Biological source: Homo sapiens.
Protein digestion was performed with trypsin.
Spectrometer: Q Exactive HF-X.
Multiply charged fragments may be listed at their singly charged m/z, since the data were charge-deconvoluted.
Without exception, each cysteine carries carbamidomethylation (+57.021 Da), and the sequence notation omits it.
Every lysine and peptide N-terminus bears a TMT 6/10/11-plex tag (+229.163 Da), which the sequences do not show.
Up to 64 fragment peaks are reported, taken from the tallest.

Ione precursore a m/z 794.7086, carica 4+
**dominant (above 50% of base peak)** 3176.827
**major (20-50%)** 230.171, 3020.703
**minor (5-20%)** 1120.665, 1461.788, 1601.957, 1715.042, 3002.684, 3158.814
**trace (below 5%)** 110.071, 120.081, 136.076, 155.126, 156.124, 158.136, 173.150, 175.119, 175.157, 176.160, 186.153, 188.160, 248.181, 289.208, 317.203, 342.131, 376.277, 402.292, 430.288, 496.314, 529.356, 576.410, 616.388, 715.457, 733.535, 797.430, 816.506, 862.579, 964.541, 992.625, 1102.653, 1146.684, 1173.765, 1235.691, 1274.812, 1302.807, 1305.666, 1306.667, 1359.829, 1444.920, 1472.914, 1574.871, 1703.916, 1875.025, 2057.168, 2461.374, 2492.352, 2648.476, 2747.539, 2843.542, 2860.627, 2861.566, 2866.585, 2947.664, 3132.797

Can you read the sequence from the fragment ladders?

The precursor at m/z 794.7086 with charge 4+ has a neutral mass of 3174.805 Da.

y ions read from the C-terminal end; the starting point is water plus a proton (19.018):
y1 376.277: +357.259 = K(+229.16)
y2 733.535: +357.258 = K(+229.16)
y3 862.579: +129.044 = E
y5 1120.665: +258.086 = possibly E + E
y6 1235.691: +115.026 = D
y8 1461.788: +226.097 = a gap that fits E + P (order open)
y9 1574.871: +113.083 = L/I
y10 1703.916: +129.045 = E
y(n) 2461.374: +757.458 = an unread stretch
From the end of the y ladder to the whole peptide (MH+): 714.44 = an unread stretch

From a start of one proton (1.007), the b ions read from the N-terminal end:
b1 317.203: +316.196 = S with the terminal +229.16
b2 430.288: +113.085 = L/I
b3 529.356: +99.068 = V
b4 616.388: +87.032 = S
b5 715.457: +99.069 = V
b6 816.506: +101.049 = T
b7 1173.765: +357.259 = K(+229.16)
b8 1302.807: +129.042 = E
b9 1359.829: +57.022 = G
b10 1472.914: +113.085 = L/I
b11 1601.957: +129.043 = E
b12 1715.042: +113.085 = L/I

Putting the steps together: SLVSVTKEGLEL[226.097]D[258.086]EKK. This is not a full sequence. L stands for leucine or isoleucine, which have the same mass.

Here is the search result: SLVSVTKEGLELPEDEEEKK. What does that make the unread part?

- PE: calculated 226.095, observed 226.097
- EE: calculated 258.085, observed 258.086
Calculated mass 3174.805 Da; observed 3174.805 Da.

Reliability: confident
Annotated peaks: 230.171 tag ion, 289.208 a1, 317.203 b1, 342.131 int. PED, 376.277 y1, 402.292 a2, 430.288 b2, 496.314 y4 2+, 529.356 b3, 616.388 b4, 715.457 b5, 733.535 y2, 816.506 b6, 862.579 y3, 1102.653 y5-H2O, 1120.665 y5, 1173.765 b7, 1235.691 y6, 1274.812 a8, 1302.807 b8, 1359.829 b9, 1444.920 a10, 1461.788 y8, 1472.914 b10, 1574.871 y9, 1601.957 b11, 1703.916 y10, 1715.042 b12, 2461.374 y15